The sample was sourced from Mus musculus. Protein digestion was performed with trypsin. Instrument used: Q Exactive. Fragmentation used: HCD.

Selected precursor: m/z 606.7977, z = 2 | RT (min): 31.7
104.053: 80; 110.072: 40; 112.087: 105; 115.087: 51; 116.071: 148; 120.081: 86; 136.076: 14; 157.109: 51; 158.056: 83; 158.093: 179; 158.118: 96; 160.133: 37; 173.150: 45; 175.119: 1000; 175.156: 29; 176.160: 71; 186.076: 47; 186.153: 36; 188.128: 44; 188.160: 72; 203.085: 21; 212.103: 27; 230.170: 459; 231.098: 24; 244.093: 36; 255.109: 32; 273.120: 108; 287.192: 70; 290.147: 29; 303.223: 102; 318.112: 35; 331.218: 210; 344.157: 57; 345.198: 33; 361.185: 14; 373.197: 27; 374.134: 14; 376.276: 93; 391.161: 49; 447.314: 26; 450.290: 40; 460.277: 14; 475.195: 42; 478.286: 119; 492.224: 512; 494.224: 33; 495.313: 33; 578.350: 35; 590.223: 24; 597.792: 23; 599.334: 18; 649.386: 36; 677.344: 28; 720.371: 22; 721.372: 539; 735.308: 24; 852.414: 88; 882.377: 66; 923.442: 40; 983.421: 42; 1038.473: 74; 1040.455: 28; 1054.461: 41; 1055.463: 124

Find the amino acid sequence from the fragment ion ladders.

At charge 2+, a precursor m/z of 606.7977 gives a neutral mass of 1211.581 Da.

y ladder, read from the C-terminal end, beginning with water plus a proton (19.018):
y1 175.119: +156.101 = R
y2 290.147: +115.028 = D
y3 361.185: +71.038 = A
y4 492.224: +131.039 = M
y6 735.308: +243.084 = a gap (could be D + Q, or E + N, or G + W, in either order)
y7 882.377: +147.069 = F
Last y ion to whole peptide (MH+): 330.21 = T with the terminal +229.16

b series, reading in from the N-terminus, initial value a proton (1.007):
b1 331.218: +330.211 = T with the terminal +229.16
b2 478.286: +147.068 = F
b4 721.372: +243.086 = a gap (could be D + Q, or E + N, or G + W, in either order)
b5 852.414: +131.042 = M
b6 923.442: +71.028 = A
b7 1038.473: +115.031 = D
Step from the final b ion to the whole peptide (MH+ - H2O): 156.10 = R

Partial sequence: (+229.16)-TF[243.086 Da]MADR.

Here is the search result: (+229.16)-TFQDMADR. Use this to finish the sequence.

243.086 Da is QD, whose residues add up to 243.086.
The whole peptide comes to 1211.581 Da, against 1211.581 measured.

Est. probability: 99%
Interpreted peaks: {"y(1)": 175.119, "b(4)": 721.372, "y(4)": 492.224, "whole tag": 230.170, "b(1)": 331.218, "y(1)-NH3": 158.093, "b(2)": 478.286, "y(2)-NH3": 273.120, "imm(R-NH3)": 112.087, "a(1)": 303.223, "b(5)": 852.414, "imm(F)": 120.081, "imm(M)": 104.053, "b(7)": 1038.473, "y(7)": 882.377, "y(3)-NH3": 344.157, "y(1)-H2O": 157.109, "internal FQD": 391.161, "y(4)-NH3": 475.195, "b(6)": 923.442, "a(2)": 450.290, "internal QD": 244.093, "a(3)": 578.350, "internal DMA": 318.112, "y(2)": 290.147, "y(6)": 735.308, "y(5)-NH3": 590.223, "p-H2O(2+)": 597.792, "internal MA": 203.085, "y(3)": 361.185, "b(2)-H2O": 460.277}